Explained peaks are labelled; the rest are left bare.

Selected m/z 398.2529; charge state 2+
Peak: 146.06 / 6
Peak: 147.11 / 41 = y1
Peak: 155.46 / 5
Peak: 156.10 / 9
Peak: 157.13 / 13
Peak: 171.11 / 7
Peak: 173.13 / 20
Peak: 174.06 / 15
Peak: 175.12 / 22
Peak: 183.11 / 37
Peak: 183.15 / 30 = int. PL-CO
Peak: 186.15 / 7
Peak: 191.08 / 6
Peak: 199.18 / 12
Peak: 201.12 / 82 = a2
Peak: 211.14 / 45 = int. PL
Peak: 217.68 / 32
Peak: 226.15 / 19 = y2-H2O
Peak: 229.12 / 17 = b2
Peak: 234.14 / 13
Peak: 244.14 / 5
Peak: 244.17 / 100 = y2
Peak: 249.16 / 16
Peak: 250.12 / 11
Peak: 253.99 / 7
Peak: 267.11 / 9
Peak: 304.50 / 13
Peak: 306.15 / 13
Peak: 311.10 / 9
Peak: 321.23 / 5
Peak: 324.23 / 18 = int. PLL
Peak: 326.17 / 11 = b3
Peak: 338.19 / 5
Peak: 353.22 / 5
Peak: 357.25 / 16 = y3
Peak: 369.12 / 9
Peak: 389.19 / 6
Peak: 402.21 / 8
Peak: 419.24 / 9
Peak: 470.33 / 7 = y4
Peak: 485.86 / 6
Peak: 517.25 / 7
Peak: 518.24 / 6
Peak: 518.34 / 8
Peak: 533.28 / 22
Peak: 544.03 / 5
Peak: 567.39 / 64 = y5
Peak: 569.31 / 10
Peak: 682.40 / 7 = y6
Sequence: IDPLLPK
Est. probability: 0.99
Not ruled out: n/a
Modified residues: none | Calculated mass: 794.4902 Da | Matched intensity: 54% | Bond coverage: 6 of 6 | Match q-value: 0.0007 | Protein match: Large ribosomal subunit protein uL1m (MRPL1, Q9BYD6) | Residues: 307-313 | Residues the ladder does not order: none

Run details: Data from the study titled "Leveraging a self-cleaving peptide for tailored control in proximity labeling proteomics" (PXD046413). The sample comes from Homo sapiens. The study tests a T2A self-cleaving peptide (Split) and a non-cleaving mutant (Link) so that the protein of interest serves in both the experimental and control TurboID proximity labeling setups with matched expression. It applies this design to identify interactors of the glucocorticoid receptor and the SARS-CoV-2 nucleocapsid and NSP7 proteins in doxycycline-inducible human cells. Sample conditions: material: cells; extract: streptavidin pull-down of biotinylated proteins. Protein digestion was performed with trypsin. The peptides were measured on Q Exactive HF. Multiply charged fragments may be listed at their singly charged m/z, since the data were charge-deconvoluted.